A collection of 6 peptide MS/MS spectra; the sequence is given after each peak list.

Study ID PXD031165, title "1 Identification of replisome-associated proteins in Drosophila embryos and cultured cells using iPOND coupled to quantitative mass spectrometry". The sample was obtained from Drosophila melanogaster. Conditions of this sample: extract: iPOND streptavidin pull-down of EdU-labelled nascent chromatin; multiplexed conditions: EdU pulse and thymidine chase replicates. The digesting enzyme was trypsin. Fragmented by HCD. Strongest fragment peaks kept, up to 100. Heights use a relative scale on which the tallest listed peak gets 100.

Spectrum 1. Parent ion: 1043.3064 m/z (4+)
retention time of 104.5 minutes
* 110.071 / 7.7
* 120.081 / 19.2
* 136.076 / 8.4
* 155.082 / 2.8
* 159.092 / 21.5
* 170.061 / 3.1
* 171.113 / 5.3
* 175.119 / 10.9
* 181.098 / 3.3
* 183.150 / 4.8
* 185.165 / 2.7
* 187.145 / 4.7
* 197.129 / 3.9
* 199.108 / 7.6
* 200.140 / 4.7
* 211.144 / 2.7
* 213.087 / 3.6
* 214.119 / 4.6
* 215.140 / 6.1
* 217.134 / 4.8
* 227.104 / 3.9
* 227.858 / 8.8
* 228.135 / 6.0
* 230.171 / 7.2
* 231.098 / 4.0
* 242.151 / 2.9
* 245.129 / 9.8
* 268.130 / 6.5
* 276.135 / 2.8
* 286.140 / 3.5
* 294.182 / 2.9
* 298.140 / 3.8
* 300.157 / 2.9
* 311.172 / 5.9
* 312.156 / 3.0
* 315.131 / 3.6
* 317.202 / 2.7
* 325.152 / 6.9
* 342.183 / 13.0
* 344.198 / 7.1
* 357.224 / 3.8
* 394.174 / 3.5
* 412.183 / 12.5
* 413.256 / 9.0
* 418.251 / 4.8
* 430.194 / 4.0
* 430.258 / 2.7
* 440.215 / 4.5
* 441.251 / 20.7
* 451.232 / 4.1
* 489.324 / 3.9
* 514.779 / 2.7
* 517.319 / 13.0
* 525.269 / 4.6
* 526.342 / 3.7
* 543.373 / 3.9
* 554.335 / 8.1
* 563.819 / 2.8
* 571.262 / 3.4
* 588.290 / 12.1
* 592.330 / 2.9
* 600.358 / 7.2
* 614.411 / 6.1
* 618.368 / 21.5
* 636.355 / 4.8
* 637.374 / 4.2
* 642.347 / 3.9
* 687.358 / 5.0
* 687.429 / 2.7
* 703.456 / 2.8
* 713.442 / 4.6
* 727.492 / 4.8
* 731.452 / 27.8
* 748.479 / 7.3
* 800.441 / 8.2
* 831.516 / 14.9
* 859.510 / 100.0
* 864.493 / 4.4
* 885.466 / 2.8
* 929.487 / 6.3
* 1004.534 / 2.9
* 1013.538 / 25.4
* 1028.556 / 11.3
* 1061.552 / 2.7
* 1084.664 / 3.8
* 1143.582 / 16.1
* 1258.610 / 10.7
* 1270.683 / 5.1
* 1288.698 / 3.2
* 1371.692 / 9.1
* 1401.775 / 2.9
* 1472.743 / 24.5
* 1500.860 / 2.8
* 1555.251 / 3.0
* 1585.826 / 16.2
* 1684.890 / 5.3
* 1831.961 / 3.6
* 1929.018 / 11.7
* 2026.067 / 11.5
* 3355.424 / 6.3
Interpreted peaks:
mz,ion
175.119,y1
451.232,y3
588.290,y4
687.358,y5
800.441,y6
929.487,y7
1028.556,y8
514.779,y8++
1143.582,y9
1258.610,y10
1371.692,y11
1472.743,y12
1585.826,y13
1684.890,y14
1831.961,y15
1929.018,y16
2026.067,y17
1013.538,y17++
317.202,b1
418.251,b2
517.319,b3
618.368,b4
731.452,b5
859.510,b6
1288.698,b11
1401.775,b12
1500.860,b13
571.262,y4-NH3
1004.534,y17-H2O++
600.358,b4-H2O
713.442,b5-H2O
1270.683,b11-H2O
489.324,a3
703.456,a5
831.516,a6
171.113,internal-PT-CO
181.098,internal-PT-H2O
187.145,internal-TL-CO
197.129,internal-TL-H2O
199.108,internal-PT
200.140,internal-NL-CO
213.087,internal-TE-H2O
214.119,internal-VN
215.140,internal-TL
217.134,internal-PF-CO
228.135,internal-NL
231.098,internal-TE
242.151,internal-LQ
245.129,internal-PF
268.130,internal-PTS-H2O
286.140,internal-PTS
342.183,internal-PPF
344.198,internal-PFV
430.194,internal-PTSGS
441.251,internal-PPFV
554.335,internal-PPFVI
110.071,imm(H)
120.081,imm(F)
159.092,imm(W)
230.171,intact tag
Potential peptides:
#1 (tmt)-STVTLQPTSGSLVNLTEWPPFVITLDDVELVHFER selected as M+1, 0.99

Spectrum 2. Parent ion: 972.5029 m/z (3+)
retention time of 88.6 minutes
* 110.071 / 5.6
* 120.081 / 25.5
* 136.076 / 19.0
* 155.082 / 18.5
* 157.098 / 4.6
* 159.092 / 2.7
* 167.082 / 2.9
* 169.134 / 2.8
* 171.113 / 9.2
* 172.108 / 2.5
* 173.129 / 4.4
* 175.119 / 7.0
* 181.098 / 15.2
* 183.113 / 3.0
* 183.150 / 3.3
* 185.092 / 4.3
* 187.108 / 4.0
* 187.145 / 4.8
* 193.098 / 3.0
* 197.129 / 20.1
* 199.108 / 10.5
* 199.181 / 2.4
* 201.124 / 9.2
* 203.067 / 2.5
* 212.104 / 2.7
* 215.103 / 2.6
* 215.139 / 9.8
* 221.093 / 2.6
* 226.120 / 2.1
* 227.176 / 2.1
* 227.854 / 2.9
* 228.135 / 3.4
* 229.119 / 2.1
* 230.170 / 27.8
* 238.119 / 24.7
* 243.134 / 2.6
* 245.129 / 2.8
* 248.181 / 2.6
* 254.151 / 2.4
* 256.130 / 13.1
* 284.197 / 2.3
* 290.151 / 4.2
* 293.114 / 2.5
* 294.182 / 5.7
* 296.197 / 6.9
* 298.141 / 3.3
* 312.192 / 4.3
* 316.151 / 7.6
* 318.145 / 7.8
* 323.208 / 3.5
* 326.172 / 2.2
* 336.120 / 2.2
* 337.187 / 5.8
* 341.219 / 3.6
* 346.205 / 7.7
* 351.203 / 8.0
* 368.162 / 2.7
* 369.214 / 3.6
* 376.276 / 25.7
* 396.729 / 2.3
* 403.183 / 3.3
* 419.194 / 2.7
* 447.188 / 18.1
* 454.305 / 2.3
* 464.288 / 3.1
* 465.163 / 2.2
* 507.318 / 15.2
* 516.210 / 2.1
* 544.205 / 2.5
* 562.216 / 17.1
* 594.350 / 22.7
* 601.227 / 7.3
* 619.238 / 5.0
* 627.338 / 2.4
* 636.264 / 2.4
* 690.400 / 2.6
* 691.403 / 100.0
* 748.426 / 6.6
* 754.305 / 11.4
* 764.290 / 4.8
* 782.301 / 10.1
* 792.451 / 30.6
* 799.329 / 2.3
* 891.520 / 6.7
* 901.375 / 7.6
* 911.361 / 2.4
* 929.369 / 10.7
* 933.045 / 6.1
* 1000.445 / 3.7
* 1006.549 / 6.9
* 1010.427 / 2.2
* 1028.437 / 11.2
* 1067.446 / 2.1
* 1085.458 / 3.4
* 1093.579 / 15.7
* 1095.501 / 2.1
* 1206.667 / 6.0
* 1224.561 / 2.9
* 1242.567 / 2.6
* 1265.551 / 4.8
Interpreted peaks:
mz,ion
376.276,y1
507.318,y2
594.350,y3
691.403,y4
346.205,y4++
792.451,y5
396.729,y5++
891.520,y6
1006.549,y7
1093.579,y8
1206.667,y9
215.139,b2
1095.501,b10
1242.567,b11
197.129,b2-H2O
296.197,b3-H2O
1224.561,b11-H2O
187.145,a2
155.082,internal-PG
157.098,internal-VG
167.082,internal-PS-H2O
171.113,internal-PT-CO
173.129,internal-TV-CO
181.098,internal-PT-H2O
183.113,internal-TV-H2O
185.092,internal-PS
187.108,internal-DV-CO
193.098,internal-GY-CO
199.108,internal-PT
199.181,internal-IL-CO
201.124,internal-TV
203.067,internal-SD
215.103,internal-DV
221.093,internal-GY
227.176,internal-IL
238.119,internal-GPT-H2O
254.151,internal-VPG
256.130,internal-GPT
293.114,internal-YE
294.182,internal-PTI-H2O
298.141,internal-LSD-H2O
312.192,internal-PTI
316.151,internal-LSD
318.145,internal-PGY
336.120,internal-DGY
368.162,internal-GYF
369.214,internal-GPTI
403.183,internal-SDVT
447.188,internal-PGYE
465.163,internal-GYED
562.216,internal-PGYED
619.238,internal-PGYEDG
627.338,internal-PTILSD
120.081,imm(F)
136.076,imm(Y)
230.170,intact tag
Potential peptides:
#1 ITVPGYEDGYFVGPTILSDVTPSMK(tmt), 0.99

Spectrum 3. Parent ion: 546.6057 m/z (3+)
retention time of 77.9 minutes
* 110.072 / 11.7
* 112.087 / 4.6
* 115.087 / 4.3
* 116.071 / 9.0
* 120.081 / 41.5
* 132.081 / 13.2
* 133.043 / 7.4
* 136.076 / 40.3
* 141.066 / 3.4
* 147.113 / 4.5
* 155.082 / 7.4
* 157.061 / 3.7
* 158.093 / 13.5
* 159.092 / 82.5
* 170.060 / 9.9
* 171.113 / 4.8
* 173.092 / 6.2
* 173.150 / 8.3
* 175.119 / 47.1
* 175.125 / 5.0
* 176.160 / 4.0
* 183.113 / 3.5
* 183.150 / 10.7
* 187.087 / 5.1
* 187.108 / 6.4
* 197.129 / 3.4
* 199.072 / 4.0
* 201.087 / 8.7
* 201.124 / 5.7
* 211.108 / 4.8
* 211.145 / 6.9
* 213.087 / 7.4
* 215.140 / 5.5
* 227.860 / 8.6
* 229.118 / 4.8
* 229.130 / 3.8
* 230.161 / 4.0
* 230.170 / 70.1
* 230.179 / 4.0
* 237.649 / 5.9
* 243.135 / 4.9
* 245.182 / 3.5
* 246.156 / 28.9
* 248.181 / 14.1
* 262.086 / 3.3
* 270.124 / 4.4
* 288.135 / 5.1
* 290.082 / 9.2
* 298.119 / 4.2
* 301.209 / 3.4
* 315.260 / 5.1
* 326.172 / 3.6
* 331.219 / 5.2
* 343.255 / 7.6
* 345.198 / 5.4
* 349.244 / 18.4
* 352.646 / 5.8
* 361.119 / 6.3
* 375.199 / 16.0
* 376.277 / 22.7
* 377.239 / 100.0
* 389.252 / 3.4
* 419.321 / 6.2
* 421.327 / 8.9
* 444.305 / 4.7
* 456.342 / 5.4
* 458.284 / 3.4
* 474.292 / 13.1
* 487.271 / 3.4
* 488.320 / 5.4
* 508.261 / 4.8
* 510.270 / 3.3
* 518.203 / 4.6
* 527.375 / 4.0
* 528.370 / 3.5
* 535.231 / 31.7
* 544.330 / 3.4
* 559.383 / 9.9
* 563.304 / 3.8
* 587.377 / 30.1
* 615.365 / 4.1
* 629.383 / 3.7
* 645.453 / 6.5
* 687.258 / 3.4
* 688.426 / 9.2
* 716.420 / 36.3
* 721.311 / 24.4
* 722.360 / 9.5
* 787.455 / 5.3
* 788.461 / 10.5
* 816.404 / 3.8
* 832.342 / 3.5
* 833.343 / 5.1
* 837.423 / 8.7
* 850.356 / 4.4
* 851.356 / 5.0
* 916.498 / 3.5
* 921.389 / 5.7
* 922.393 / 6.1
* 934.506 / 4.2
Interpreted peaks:
mz,ion
175.119,y1
246.156,y2
375.199,y3
535.231,y4
721.311,y5
850.356,y6
921.389,y7
377.239,b1
474.292,b2
587.377,b3
716.420,b4
787.455,b5
916.498,b6
158.093,y1-NH3
229.130,y2-NH3
518.203,y4-NH3
352.646,y5-NH3++
832.342,y6-H2O
349.244,a1
559.383,a3
688.426,a4
173.092,internal-EA-CO
183.150,internal-PL-CO
201.087,internal-EA
211.145,internal-PL
215.140,internal-LE-CO
243.135,internal-LE
262.086,internal-C(cam)E-CO
290.082,internal-C(cam)E
361.119,internal-C(cam)EA
112.087,imm(R-NH3)
120.081,imm(F)
133.043,imm(C(cam))
159.092,imm(W)
230.170,intact tag
788.461,b5 M+1
833.343,y6-H2O M+1
851.356,y6 M+1
922.393,y7 M+1
Potential peptides:
#1 (tmt)-FPLEAEWC(cam)EAR selected as M+1, 0.99

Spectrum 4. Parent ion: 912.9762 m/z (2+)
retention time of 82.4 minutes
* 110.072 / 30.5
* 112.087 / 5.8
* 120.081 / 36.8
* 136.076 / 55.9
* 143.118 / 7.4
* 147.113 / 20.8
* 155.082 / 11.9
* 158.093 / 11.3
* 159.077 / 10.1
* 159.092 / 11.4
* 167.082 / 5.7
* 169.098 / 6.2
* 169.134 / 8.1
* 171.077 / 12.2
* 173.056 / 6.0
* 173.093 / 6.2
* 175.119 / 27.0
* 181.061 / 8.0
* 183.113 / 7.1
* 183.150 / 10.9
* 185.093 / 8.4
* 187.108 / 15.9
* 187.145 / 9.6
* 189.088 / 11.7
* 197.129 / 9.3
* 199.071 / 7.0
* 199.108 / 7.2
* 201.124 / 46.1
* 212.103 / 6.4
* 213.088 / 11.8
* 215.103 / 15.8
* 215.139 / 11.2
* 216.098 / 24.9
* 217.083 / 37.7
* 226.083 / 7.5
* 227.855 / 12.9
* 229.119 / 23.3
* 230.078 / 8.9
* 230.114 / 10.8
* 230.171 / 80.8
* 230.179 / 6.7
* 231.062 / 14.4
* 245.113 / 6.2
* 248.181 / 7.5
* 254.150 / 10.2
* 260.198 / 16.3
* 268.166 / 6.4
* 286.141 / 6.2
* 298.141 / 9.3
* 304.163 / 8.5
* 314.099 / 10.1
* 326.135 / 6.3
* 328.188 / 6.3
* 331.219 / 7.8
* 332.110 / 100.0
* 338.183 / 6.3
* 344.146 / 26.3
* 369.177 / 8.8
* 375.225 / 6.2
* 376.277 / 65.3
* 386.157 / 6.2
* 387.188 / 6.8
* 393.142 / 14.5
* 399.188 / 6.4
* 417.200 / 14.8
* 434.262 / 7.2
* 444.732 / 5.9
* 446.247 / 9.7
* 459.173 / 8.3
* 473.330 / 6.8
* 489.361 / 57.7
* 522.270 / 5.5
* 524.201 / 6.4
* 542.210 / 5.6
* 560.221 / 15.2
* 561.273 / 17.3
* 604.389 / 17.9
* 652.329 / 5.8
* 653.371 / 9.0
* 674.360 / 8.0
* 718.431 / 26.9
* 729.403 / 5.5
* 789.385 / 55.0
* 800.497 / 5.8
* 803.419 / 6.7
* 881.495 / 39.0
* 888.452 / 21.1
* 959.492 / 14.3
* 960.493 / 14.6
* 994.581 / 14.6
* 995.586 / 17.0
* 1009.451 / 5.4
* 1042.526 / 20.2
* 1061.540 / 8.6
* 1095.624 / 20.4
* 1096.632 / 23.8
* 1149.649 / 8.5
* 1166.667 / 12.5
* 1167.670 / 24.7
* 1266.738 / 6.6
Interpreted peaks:
mz,ion
376.277,y1
489.361,y2
604.389,y3
718.431,y4
881.495,y5
994.581,y6
1095.624,y7
1166.667,y8
217.083,b2
332.110,b3
560.221,b5
1149.649,y8-NH3
199.071,b2-H2O
314.099,b3-H2O
542.210,b5-H2O
189.088,a2
286.141,internal-DVA
328.188,internal-IDV
344.146,internal-DDI
387.188,internal-DVAT
393.142,internal-YND
459.173,internal-DDID
136.076,imm(Y)
230.171,intact tag
995.586,y6 M+1
1096.632,y7 M+1
Potential peptides:
#1 TDDIDVATLYNDLK(tmt), 0.99

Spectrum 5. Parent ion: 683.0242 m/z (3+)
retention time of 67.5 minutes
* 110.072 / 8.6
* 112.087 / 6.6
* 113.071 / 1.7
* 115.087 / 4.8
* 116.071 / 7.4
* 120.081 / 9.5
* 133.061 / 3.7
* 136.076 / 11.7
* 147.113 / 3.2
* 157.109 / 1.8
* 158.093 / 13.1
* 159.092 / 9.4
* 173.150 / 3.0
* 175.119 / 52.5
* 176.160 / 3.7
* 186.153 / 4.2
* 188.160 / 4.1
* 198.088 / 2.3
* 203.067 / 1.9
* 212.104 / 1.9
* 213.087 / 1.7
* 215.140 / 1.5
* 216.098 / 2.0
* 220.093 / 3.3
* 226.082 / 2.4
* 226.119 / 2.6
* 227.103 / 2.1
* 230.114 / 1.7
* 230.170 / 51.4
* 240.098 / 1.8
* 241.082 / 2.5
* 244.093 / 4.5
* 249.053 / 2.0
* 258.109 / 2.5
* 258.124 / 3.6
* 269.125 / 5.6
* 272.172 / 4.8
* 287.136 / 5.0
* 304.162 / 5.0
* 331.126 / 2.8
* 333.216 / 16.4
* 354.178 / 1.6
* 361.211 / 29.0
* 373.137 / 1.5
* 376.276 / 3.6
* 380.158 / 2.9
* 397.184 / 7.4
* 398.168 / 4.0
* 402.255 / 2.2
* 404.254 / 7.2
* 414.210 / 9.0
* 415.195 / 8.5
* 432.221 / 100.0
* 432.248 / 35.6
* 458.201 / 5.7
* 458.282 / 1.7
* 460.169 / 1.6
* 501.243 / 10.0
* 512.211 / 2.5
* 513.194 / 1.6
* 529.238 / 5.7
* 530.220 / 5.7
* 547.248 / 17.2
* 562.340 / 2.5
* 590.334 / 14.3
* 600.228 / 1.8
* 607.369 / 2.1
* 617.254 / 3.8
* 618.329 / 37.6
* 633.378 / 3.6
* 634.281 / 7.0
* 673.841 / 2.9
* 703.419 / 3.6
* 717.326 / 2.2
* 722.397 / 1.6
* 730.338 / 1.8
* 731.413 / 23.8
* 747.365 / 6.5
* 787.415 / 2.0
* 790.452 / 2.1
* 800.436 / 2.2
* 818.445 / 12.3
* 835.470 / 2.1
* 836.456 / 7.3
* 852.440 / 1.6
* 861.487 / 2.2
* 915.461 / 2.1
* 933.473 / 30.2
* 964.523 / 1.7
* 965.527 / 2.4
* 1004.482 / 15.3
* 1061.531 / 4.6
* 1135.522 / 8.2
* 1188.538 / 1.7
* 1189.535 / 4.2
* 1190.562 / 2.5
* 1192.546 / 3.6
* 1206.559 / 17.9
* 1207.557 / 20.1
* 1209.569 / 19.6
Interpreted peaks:
mz,ion
376.276,y1
361.211,b1
432.248,b2
618.329,b3
731.413,b4
818.445,b5
933.473,b6
1061.531,b7
673.841,b9++
800.436,b5-H2O
915.461,b6-H2O
333.216,a1
404.254,a2
590.334,a3
703.419,a4
790.452,a5
331.126,internal-SDQ
373.137,internal-DQE
414.210,internal-QER
460.169,internal-SDQE
529.238,internal-DQER
110.072,imm(H)
112.087,imm(R-NH3)
159.092,imm(W)
230.170,intact tag
Potential peptides:
#1 (tmt)-MAWLSDQERADHK(tmt) selected as M+2, 0.90

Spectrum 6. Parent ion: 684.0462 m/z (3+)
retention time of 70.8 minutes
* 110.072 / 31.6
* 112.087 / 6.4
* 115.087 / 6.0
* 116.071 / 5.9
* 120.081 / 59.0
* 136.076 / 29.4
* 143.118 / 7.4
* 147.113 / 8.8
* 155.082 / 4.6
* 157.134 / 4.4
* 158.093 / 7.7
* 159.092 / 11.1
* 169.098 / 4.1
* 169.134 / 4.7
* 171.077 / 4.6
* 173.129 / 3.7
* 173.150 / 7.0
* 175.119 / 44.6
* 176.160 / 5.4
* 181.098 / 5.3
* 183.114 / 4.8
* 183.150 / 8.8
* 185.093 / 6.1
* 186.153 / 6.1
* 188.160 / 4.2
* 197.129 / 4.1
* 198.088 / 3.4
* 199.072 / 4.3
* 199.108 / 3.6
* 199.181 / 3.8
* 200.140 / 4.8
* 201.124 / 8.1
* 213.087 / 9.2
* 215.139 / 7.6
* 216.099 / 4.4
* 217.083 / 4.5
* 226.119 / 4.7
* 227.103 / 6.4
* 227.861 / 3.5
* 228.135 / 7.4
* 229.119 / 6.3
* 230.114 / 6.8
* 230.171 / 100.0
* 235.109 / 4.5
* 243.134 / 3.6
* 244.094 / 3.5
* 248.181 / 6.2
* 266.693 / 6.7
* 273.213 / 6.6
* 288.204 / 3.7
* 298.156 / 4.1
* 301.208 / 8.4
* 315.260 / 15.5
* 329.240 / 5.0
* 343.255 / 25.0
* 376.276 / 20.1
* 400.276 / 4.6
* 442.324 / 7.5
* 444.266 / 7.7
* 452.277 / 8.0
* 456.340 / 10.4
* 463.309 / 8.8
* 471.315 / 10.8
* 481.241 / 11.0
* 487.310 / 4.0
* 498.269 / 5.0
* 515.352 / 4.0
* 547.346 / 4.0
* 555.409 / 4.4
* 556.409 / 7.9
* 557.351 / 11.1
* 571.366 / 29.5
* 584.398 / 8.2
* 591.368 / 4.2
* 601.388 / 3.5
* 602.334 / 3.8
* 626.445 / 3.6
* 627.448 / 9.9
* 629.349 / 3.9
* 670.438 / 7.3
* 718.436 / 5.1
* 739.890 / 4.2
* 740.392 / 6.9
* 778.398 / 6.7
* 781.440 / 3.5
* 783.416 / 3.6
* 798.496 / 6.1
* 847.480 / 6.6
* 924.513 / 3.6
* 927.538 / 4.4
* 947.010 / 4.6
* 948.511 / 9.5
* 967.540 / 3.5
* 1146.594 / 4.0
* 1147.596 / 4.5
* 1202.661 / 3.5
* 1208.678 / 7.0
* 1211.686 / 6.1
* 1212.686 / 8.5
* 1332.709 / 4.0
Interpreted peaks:
mz,ion
175.119,y1
266.693,y2++
452.277,y5++
1202.661,y8
739.890,y10++
343.255,b1
456.340,b2
571.366,b3
718.436,b4
847.480,b5
1146.594,b8
158.093,y1-NH3
515.352,y2-NH3
315.260,a1
112.087,imm(R-NH3)
120.081,imm(F)
230.171,intact tag
740.392,y10++ M+1
1147.596,b8 M+1
Potential peptides:
#1 (tmt)-LLDFESPDEIEK(tmt)R selected as M+1, 0.99